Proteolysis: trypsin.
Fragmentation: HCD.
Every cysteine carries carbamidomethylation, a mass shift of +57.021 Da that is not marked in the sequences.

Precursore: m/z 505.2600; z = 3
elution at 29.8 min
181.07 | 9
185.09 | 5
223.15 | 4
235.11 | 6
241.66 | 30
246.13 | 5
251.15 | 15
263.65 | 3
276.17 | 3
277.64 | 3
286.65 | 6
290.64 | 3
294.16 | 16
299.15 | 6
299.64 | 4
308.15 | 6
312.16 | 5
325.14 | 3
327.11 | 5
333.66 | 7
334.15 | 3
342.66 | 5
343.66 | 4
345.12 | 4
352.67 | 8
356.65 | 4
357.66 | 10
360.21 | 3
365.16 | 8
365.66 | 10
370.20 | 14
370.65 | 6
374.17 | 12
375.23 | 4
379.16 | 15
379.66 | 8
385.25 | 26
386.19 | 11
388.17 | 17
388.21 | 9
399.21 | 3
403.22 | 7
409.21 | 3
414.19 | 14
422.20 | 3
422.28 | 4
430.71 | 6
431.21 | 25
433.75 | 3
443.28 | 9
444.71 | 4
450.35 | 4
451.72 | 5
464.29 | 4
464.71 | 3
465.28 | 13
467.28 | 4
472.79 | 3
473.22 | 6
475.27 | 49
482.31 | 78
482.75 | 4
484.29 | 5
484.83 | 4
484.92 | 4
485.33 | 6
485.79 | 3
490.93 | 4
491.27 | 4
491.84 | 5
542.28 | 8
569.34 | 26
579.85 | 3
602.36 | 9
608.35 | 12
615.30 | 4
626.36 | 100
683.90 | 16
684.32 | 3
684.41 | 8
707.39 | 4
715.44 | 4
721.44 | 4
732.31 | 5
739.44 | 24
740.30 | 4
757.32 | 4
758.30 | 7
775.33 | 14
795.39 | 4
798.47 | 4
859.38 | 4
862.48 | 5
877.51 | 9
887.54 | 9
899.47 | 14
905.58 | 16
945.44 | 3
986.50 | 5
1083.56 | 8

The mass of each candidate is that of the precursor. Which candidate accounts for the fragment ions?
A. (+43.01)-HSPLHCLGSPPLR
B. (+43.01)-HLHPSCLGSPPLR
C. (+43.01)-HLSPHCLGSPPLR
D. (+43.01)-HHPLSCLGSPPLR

B, i.e. (+43.01)-HLHPSCLGSPPLR. Matched b and y ions by option: 16 for A, 20 for B, 16 for C and 16 for D.

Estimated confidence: 99%
Ion assignments:
181.07 b1
185.09 int PS
223.15 int LH-CO
241.66 y4^2
251.15 int LH
276.17 y5-H2O^2
294.16 b2
299.15 b5-H2O^2
308.15 b5^2
327.11 int PSC-H2O
345.12 int PSC
379.16 b6-H2O^2
385.25 y3
388.17 b6^2
403.22 a3
431.21 b3
444.71 b7^2
465.28 y4-NH3
473.22 b8^2
482.31 y4
542.28 y10^2
569.34 y5
608.35 y6-H2O
615.30 b5
626.36 y6
721.44 y7-H2O
739.44 y7
757.32 b6-H2O
775.33 b6
899.47 y8
945.44 b8
986.50 y9
1083.56 y10